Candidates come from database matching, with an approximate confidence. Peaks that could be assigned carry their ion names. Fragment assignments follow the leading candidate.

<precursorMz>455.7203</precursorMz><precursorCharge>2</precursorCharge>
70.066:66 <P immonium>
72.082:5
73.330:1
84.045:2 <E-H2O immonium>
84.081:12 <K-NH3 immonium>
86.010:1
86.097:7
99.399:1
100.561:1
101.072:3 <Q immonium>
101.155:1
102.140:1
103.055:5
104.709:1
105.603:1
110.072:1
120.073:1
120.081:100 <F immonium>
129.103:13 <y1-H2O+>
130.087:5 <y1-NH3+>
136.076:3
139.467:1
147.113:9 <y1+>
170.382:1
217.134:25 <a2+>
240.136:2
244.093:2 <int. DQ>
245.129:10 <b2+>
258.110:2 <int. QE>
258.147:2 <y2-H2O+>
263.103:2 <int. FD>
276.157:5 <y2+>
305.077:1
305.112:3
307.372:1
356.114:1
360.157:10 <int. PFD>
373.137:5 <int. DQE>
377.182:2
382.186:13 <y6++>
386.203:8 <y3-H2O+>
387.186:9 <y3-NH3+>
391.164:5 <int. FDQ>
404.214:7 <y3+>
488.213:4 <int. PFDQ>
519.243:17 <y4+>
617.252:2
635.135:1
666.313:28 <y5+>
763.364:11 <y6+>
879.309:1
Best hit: FPFDQEK (0.99)
Elemental formula: C43H59N9O13
Mass error: +3.1 ppm
From protein: Protein disulfide-isomerase (SMACR_00384, A0A8S8ZR77)
Organism: Sordaria macrospora
Neutral mass: 909.426 Da

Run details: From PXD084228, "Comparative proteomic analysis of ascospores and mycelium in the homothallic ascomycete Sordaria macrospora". The analysed material came from Sordaria macrospora. Experimental condition: genotype: wild type; medium: SWG medium. The peptides result from digestion with trypsin. Spectra were recorded on Q Exactive HF using HCD fragmentation.